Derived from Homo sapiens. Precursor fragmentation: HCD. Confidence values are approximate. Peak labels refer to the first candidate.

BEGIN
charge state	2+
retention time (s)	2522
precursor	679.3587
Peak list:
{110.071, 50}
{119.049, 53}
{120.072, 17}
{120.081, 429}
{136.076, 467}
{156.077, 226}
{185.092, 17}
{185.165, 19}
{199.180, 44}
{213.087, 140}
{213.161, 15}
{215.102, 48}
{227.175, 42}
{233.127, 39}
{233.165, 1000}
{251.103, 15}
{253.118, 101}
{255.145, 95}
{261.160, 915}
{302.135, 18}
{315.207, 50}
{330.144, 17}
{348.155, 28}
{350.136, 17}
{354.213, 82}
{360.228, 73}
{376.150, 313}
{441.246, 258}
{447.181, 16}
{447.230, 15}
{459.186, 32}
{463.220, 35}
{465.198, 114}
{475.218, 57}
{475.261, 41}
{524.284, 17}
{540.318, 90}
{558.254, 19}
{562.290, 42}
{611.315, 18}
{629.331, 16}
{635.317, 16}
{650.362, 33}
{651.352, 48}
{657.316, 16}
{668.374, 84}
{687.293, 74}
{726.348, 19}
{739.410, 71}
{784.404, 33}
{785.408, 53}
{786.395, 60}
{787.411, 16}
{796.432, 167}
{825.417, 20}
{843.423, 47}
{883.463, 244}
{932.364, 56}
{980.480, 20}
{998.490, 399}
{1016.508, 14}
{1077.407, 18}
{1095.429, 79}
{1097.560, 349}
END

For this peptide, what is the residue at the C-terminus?
H, histidine.

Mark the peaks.
110.071 (immonium H); 120.081 (immonium F); 156.077 (y1); 185.165 (internal LV-CO); 213.161 (internal LV); 215.102 (internal VD); 233.165 (a2); 255.145 (y2); 261.160 (b2); 302.135 (internal VDS); 354.213 (y3); 360.228 (b3); 441.246 (y4); 540.318 (y5); 562.290 (b5); 650.362 (y6-H2O); 651.352 (y6-NH3); 668.374 (y6); 739.410 (y7); 796.432 (y8); 883.463 (y9); 980.480 (y10-H2O); 998.490 (y10); 1097.560 (y11)

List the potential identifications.
FLVDSGAQVSVVH
Match confidence: very high, 99%